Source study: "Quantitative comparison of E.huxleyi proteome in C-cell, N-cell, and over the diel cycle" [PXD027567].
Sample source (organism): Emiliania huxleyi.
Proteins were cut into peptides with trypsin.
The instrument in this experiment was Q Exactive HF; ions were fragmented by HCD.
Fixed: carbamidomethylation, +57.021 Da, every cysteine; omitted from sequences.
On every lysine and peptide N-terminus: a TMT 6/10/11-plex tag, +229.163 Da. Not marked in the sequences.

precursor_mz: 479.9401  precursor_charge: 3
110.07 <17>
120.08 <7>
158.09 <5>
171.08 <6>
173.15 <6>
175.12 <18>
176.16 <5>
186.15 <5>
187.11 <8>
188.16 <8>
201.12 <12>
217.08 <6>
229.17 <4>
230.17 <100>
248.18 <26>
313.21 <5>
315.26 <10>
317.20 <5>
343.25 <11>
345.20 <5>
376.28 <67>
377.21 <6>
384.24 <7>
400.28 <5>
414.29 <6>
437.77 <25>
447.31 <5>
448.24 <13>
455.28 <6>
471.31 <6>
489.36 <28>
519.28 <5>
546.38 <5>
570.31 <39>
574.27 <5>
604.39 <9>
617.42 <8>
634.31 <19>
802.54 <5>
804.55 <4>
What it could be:
1. M[Oxidation]AADVTDLK [almost certain, 99%]
Chemical formula: C56[13C]8H110N12[15N]2O20S; Error: +2.4 ppm; Intensity explained: 55%; Backbone bonds with an ion: 7 of 8; Order not shown by the fragments: V5-T6
Fragment annotation: cleaved tag (230.17); y1+ (376.28); b1+ (377.21); b2-CH4SO+ (384.24); b2+ (448.24); b3-CH4SO+ (455.28); y2+ (489.36); b3+ (519.28); b4-CH4SO+ (570.31); y3+ (604.39); b4+ (634.31)